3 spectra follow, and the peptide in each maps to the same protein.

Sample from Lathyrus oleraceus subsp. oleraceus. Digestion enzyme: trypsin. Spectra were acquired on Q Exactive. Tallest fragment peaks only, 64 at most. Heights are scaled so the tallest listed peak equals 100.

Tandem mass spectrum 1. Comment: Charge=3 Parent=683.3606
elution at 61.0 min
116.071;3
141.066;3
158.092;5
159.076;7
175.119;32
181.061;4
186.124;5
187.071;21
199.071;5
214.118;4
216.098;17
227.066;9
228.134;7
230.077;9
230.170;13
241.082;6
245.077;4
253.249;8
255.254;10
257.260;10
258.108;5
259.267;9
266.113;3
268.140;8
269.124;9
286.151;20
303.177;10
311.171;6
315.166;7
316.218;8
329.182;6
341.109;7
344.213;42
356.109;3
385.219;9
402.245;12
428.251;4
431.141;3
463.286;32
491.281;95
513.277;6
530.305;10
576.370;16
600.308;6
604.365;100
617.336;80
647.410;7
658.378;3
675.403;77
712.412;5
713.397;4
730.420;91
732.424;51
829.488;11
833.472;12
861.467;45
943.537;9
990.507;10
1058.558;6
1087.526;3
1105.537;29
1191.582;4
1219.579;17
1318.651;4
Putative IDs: {"[+229.1629]-NFLAGEEDNVISQVQR": 0.99}
Peak labels: 175.12: y1, 303.18: y2, 402.25: y3, 530.31: y4, 617.34: y5, 730.42: y6, 829.49: y7, 943.54: y8, 1058.56: y9, 344.21: b1, 491.28: b2, 604.37: b3, 675.40: b4, 732.42: b5, 861.47: b6, 990.51: b7, 1105.54: b8, 1219.58: b9, 1318.65: b10, 158.09: y1-NH3, 286.15: y2-NH3, 385.22: y3-NH3, 513.28: y4-NH3, 600.31: y5-NH3, 712.41: y6-H2O, 713.40: y6-NH3, 658.38: b4-NH3, 1087.53: b8-H2O, 316.22: a1, 463.29: a2, 576.37: a3, 647.41: a4, 833.47: a6, 1191.58: a9, 159.08: internal GE-CO, 186.12: internal NV-CO, 187.07: internal GE, 214.12: internal NV, 216.10: internal SQ, 227.07: internal ED-H2O, 228.13: internal QV, 230.08: internal DN, 245.08: internal ED, 258.11: internal AGE, 311.17: internal ISQ-H2O, 315.17: internal SQV, 329.18: internal ISQ, 428.25: internal VISQ, 431.14: internal GEED, 230.17: tag ion

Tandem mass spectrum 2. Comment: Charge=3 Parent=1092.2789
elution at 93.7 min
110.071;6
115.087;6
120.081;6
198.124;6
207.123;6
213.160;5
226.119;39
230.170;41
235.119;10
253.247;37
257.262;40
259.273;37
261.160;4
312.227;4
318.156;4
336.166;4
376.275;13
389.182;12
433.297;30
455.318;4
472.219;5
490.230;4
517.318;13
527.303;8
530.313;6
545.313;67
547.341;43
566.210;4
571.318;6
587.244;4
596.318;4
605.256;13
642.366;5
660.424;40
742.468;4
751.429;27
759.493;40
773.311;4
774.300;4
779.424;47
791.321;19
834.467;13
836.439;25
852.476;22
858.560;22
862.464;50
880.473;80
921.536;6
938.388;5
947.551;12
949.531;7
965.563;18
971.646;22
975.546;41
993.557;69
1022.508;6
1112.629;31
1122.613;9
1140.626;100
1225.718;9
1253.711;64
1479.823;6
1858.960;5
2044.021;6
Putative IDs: {"[+229.1629]-SK[+100.0160]PHTLFLPQYTDADFILVVLNGK[+229.1629]": 0.90}
Peak labels: 376.28: y1, 433.30: y2, 547.34: y3, 660.42: y4, 759.49: y5, 858.56: y6, 971.65: y7, 1479.82: y23^2, 545.31: b2, 642.37: b3, 779.42: b4, 880.47: b5, 993.56: b6, 1140.63: b7, 1253.71: b8, 2044.02: b15, 1022.51: b15^2, 530.31: y3-NH3, 742.47: y5-NH3, 527.30: b2-H2O, 862.46: b5-H2O, 975.55: b6-H2O, 1122.61: b7-H2O, 517.32: a2, 751.43: a4, 852.48: a5, 965.56: a6, 1112.63: a7, 1225.72: a8, 198.12: internal PQ-CO, 207.12: internal PH-CO, 213.16: internal LV, 226.12: internal PQ, 235.12: internal PH, 261.16: internal LF, 312.23: internal LVV, 318.16: internal PHT-H2O, 336.17: internal PHT, 389.18: internal PQY, 490.23: internal PQYT, 596.32: internal PHTLF, 605.26: internal PQYTD, 110.07: imm. H, 120.08: imm. F, 230.17: tag ion

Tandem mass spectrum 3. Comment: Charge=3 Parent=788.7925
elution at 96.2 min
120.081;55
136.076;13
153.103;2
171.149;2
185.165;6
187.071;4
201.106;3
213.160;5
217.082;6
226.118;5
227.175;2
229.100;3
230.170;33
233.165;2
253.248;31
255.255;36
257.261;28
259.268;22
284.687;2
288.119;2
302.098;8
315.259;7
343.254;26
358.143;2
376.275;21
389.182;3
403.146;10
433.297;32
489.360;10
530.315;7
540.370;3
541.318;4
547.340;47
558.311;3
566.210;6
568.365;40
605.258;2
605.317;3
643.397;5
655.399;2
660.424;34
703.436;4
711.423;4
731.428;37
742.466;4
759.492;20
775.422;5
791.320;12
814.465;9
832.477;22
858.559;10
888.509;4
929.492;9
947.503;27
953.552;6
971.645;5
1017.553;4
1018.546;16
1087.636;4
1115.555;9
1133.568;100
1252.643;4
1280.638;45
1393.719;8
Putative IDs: {"[+229.1629]-LPQYTDADFILVVLNGK[+229.1629]": 0.99}
Peak labels: 376.28: y1, 433.30: y2, 547.34: y3, 660.42: y4, 759.49: y5, 858.56: y6, 971.65: y7, 343.25: b1, 568.37: b3, 731.43: b4, 832.48: b5, 947.50: b6, 1018.55: b7, 1133.57: b8, 1280.64: b9, 1393.72: b10, 530.32: y3-NH3, 643.40: y4-NH3, 742.47: y5-NH3, 814.47: b5-H2O, 929.49: b6-H2O, 1115.56: b8-H2O, 315.26: a1, 540.37: a3, 703.44: a4, 1252.64: a9, 185.17: internal LV-CO, 187.07: internal DA, 213.16: internal LV, 217.08: internal TD, 226.12: internal PQ, 227.18: internal IL, 288.12: internal TDA, 302.10: internal DAD, 389.18: internal PQY, 403.15: internal TDAD, 605.26: internal PQYTD, 120.08: imm. F, 136.08: imm. Y, 230.17: tag ion

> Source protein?
Vicilin 47k (vc-2, D3VNE2, Pisum sativum).

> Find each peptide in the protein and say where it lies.
SKPHTLFLPQYTDADFILVVLNGK (76-99), LPQYTDADFILVVLNGK (83-99), NFLAGEEDNVISQVQR (388-403).

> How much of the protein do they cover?
40 of 438 residues; coverage 9%.